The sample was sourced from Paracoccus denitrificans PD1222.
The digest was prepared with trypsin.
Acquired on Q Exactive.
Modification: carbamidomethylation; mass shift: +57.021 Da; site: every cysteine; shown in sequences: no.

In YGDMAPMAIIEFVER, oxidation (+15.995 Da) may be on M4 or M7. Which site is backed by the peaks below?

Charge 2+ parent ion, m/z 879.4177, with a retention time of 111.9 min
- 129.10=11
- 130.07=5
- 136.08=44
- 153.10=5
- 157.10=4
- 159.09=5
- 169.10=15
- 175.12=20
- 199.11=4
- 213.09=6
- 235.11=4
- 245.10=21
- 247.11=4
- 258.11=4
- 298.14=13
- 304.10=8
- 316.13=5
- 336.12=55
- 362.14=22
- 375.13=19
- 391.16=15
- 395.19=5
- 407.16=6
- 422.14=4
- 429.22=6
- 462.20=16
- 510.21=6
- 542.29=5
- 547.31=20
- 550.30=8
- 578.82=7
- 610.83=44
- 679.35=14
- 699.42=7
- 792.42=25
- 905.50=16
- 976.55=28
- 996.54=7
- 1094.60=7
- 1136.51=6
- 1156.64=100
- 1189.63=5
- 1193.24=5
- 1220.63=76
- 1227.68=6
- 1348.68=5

Site assignment: M7 (YGDMAPM(+15.99)AIIEFVER). Supporting ion data: y10^2 at 610.83 and y10 at 1220.63. Fit: M7, not M4.

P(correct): 99%
Identified fragments:
175.12: y1
550.30: y4
679.35: y5
792.42: y6
905.50: y7
976.55: y8
1220.63: y10
610.83: y10^2
336.12: b3
1156.64: y10-CH4SO
578.82: y10-CH4SO^2
169.10: int. AP
245.10: int. PM(+15.99)
304.10: int. GDM
316.13: int. APM(+15.99)
375.13: int. GDMA
429.22: int. PM(+15.99)AI
136.08: imm(Y)